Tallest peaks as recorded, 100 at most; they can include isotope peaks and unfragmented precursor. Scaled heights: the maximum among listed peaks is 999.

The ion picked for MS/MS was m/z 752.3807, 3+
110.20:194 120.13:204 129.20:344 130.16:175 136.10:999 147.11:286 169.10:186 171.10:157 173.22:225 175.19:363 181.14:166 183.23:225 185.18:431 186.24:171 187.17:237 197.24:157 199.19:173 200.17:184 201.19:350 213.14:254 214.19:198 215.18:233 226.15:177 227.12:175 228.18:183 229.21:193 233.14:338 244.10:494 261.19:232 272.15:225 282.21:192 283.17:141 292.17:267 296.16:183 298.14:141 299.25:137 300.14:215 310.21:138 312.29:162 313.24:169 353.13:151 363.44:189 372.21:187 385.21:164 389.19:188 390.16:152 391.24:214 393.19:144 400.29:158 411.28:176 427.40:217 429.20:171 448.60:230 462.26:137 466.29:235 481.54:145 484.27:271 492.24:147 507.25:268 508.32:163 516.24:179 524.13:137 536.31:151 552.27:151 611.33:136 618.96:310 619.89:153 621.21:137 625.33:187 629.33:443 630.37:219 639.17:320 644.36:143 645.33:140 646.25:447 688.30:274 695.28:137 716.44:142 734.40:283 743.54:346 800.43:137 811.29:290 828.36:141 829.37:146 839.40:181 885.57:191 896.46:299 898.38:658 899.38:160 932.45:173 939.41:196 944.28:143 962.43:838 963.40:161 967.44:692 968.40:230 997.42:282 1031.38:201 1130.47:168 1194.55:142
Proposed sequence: ERTELPLGAYQVSGEYAMIK (confidence 0.99)
Molecular formula: C100H159N25O32S
Mass error: -4.5 ppm
Cleavages seen: 13 of 19
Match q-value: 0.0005
Precursor neutral mass: 2254.120 Da
Order not fixed by the main ion series: E1-E4, P6-L7, G14-E15, M18-I19
Explained peaks: 136.10 = immonium Y, 967.44 = b9, 898.38 = y8, 629.33 = b5, 896.46 = b8, 811.29 = y7, 147.11 = y1, 997.42 = y9, 484.27 = b9^2+, 968.40 = b9 13C, 630.37 = b5 13C, 391.24 = y3, 625.33 = y5, 839.40 = b7, 516.24 = b4, 313.24 = y5^2+, 1130.47 = b10, 899.38 = y8 13C, 462.26 = y4

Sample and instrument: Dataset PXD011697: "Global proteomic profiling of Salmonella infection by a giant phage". The sample comes from Salmonella phage SPN3US. Recorded for this sample: material: cells; medium: M9CA medium with glucose. Proteins were cut into peptides with trypsin. Instrument of acquisition: Orbitrap Fusion Lumos. Low-resolution MS/MS; allow 0.5 m/z on fragment masses.